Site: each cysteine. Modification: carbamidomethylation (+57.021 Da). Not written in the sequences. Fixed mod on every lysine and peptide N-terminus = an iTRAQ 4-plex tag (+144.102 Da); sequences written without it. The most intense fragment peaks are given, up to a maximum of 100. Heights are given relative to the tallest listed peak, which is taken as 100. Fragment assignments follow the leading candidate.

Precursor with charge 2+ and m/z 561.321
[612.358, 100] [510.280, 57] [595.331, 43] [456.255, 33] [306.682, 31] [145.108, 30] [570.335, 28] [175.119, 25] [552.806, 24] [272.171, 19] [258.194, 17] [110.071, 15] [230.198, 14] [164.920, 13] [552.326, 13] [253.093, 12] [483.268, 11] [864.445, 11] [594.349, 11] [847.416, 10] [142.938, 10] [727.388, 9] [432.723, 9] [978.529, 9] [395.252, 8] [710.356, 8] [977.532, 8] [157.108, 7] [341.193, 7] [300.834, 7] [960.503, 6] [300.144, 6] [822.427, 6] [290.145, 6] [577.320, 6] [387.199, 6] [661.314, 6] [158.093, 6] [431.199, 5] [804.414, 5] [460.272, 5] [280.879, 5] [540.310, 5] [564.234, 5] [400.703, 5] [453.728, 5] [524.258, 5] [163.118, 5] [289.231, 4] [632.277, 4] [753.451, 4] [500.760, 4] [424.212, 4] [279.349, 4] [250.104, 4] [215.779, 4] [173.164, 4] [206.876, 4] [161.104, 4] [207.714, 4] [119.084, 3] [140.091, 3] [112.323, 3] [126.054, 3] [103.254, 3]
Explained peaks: 175.119 is y1+; 272.171 is y2+; 612.358 is y5+; 306.682 is y5++; 727.388 is y6+; 864.445 is y7+; 432.723 is y7++; 258.194 is b1+; 395.252 is b2+; 510.280 is b3+; 157.108 is y1-H2O+; 158.093 is y1-NH3+; 594.349 is y5-H2O+; 595.331 is y5-NH3+; 710.356 is y6-NH3+; 847.416 is y7-NH3+; 424.212 is y7-NH3++; 230.198 is a1+; 552.806 is parent-NH3++; 253.093 is internal HD; 341.193 is internal PSR; 110.071 is imm H; 145.108 is whole tag
Candidates, best first:
- LHDPSRPR (prob. 0.95)
Molecular formula: C45[13C]3H80N17[15N]O13
Calculated monoisotopic mass: 1120.6223 Da
Explained intensity: 63%
Backbone bonds with an ion: 5 of 7
Protein's organism: Mus musculus
Observed mass: 1120.627 Da
Order taken from the database: P4-R6

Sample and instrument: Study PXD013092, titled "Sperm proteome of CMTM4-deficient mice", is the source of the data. The sample under study is from Mus musculus. The sample: material: sperm; itraq mix: Cmtm4 knockout and wild type. Digestion: trypsin. These spectra were measured on Q Exactive.